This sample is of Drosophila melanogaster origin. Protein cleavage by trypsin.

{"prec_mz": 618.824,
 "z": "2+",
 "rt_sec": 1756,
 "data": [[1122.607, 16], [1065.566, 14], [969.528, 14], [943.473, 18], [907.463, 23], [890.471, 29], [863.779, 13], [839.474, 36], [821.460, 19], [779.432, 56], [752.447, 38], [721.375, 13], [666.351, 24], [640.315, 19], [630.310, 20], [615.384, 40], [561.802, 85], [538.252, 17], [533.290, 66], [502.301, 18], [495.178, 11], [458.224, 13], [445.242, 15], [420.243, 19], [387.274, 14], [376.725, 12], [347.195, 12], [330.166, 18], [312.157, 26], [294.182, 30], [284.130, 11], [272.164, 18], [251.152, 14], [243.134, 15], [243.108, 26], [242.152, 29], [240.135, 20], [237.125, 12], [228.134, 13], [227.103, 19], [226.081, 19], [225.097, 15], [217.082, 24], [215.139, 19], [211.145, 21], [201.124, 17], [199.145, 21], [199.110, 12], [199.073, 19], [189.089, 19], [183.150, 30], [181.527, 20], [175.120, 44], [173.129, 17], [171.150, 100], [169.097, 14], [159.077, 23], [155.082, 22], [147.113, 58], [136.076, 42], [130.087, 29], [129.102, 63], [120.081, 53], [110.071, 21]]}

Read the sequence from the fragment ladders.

The precursor is at m/z 618.824, its charge is 2+, and its neutral mass is 1235.633 Da.

Stepping through the y ions from the C-terminus, beginning from water plus a proton (19.018):
y1 147.113: +128.095 = K
y2 294.182: +147.069 = F
y4 538.252: +244.070 = a gap that may be D + E, or M(+15.99) + P (this step gives no order)
y5 666.351: +128.099 = K
y6 779.432: +113.081 = L/I
Between the last y ion and the whole peptide (MH+): 457.21 = a stretch that the mass alone does not identify

The b ions, taken from the N-terminus, build up from a proton (1.007):
b2 217.082: +216.075 = a gap that may be C + L/I, or D + T, or E + S (this step gives no order)
b3 330.166: +113.084 = L/I
b4 458.224: +128.058 = Q
b 943.473: +485.249 = a stretch that the mass alone does not identify
From the end of the b ladder to the whole peptide (MH+, less water): 275.16 = a gap that may be F + K (this step gives no order)

These singly charged ions give only part of the sequence: (216.075 Da)LQLK(244.070 Da)FK. Any L could be I.

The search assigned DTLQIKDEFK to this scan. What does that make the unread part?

216.075 = DT (calculated 216.075)
244.070 = DE (calculated 244.070)
Total: 1235.640 Da calculated, 1235.633 Da from the precursor.

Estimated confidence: fairly confident
Peak identities: imm(F) = 120.081, y1-H2O+ = 129.102, y1-NH3+ = 130.087, y1+ = 147.113, a2+ = 189.089, b2-H2O+ = 199.073, b2+ = 217.082, y2+ = 294.182, b3-H2O+ = 312.157, b3+ = 330.166, y7-H2O++ = 445.242, b4+ = 458.224, y4+ = 538.252, y5+ = 666.351, y6+ = 779.432, y7-NH3+ = 890.471, b8+ = 943.473